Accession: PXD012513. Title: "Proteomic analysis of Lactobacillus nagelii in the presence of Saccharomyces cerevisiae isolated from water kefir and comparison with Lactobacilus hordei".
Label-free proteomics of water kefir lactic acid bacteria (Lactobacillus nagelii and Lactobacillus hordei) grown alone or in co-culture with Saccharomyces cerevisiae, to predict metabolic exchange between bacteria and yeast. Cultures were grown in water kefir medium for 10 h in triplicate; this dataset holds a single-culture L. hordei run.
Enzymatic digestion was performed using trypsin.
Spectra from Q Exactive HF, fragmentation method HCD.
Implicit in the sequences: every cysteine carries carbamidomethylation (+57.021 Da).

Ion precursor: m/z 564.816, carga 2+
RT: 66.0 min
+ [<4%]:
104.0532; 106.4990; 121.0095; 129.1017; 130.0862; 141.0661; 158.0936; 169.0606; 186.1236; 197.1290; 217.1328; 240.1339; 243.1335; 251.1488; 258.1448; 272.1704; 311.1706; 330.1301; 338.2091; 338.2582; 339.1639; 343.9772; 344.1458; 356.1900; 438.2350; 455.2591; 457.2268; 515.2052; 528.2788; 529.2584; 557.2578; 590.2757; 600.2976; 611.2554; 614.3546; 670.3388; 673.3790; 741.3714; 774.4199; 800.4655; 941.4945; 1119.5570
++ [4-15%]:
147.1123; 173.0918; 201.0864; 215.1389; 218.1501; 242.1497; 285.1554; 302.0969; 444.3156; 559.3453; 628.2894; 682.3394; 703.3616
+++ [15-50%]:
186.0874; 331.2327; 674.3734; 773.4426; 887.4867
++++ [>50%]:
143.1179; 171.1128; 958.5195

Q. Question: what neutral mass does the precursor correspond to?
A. 1127.617 Da, which is the difference m/z − 1.00728 multiplied by 2.

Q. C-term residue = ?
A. Lysine, symbol K.

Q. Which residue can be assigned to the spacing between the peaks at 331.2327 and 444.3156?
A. A difference of 113.0829 is observed; it matches leucine or isoleucine (L/I), residue mass 113.0841.

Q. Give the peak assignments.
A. y1 (147.1123) | y2 (218.1501) | y3 (331.2327) | y4 (444.3156) | y5 (559.3453) | y6 (674.3734) | y7 (773.4426) | y8 (887.4867) | y9 (958.5195) | b2 (171.1128) | b3 (242.1497) | b4 (356.1900) | b5 (455.2591) | y1-H2O (129.1017) | y1-NH3 (130.0862) | y9-NH3 (941.4945) | b4-NH3 (339.1639) | b5-NH3 (438.2350) | a2 (143.1179) | int. AN-CO (158.0936) | int. AN (186.0874) | int. VAN (285.1554) | int. VN[Deamidated]D (330.1301) | int. N[Deamidated]DI (344.1458) | int. N[Deamidated]DII (457.2268)

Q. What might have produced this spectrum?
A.
1. AVANVN[Deamidated]DIIAK - 99%

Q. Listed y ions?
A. y1, y2, y3, y4, y5, y6, y7, y8 and y9.

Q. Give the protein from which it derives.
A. Enolase (eno, A0A3S6QN75, Liquorilactobacillus hordei), residues 67 to 77.

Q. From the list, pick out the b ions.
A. b2, b3, b4 and b5.

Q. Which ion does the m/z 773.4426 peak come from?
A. At m/z 773.4426 the ion is y7, which denotes the last 7 residues (VNDIIAK), charge 1+.